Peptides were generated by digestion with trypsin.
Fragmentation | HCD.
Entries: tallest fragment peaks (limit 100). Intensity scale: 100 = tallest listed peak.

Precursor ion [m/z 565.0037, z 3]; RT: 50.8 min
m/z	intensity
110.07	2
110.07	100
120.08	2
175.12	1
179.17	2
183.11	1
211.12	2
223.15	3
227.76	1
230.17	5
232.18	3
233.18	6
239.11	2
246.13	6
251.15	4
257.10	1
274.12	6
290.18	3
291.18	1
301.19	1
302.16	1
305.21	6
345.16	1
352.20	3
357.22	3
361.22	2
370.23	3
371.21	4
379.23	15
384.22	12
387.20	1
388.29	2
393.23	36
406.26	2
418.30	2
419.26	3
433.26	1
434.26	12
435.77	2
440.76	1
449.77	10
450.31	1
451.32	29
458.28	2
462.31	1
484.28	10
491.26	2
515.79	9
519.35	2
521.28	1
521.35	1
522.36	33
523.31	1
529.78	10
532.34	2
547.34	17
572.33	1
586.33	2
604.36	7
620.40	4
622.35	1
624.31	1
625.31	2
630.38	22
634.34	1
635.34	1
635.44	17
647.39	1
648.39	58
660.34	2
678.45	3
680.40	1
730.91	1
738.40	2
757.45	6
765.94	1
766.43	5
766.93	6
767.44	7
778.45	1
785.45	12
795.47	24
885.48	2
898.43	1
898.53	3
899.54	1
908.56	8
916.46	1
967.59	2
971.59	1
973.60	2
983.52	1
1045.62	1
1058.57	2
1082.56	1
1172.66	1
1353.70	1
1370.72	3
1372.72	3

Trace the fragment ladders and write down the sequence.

The 3+ precursor ion, m/z 565.0037, has neutral mass 1691.989 Da.

The y-ion series, read from the C-terminus, with a start of 19.018 (water plus a proton):
y1 451.32: +432.30 = K(+304.21)
y2 522.36: +71.04 = A
y3 635.44: +113.08 = L/I
y4 795.47: +160.03 = C(+57.02)
y5 908.56: +113.09 = L/I
y6 1045.62: +137.06 = H
Taking the last y ion from MH+ leaves 647.38 = residues left unassigned

In the b series, reading runs from the N-terminus and begins at a proton (1.007):
b1 434.26: +433.25 = E with the terminal +304.21
b2 547.34: +113.08 = L/I
b3 648.39: +101.05 = T
b4 785.45: +137.06 = H
b5 898.53: +113.08 = L/I
b6 1058.57: +160.04 = C(+57.02)
Difference between MH+ less water and the last b ion: 616.42 = residues left unassigned

The spectrum matches [TMTpro]-ELTHLC[Carbamidomethyl]LAK[TMTpro], whose calculated mass is 1691.989 Da. The ladders do not distinguish L from I.

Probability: 0.99
Assigned peaks:
110.07  imm H
211.12  internal-TH-CO
223.15  internal-HL-CO
239.11  internal-TH
246.13  internal-LC[Carbamidomethyl]-CO
251.15  internal-HL
274.12  internal-LC[Carbamidomethyl]
305.21  tag ion
345.16  internal-C[Carbamidomethyl]LA
352.20  internal-LTH
384.22  b4-H2O++
387.20  internal-LC[Carbamidomethyl]L
393.23  b4++
406.26  a1
434.26  b1
440.76  b5-H2O++
449.77  b5++
451.32  y1
519.35  a2
522.36  y2
523.31  y6++
529.78  b6++
547.34  b2
586.33  b7++
620.40  a3
630.38  y8++
635.44  y3
648.39  b3
757.45  a4
767.44  b4-H2O
778.45  y4-NH3
785.45  b4
795.47  y4
898.53  b5
908.56  y5
1045.62  y6
1058.57  b6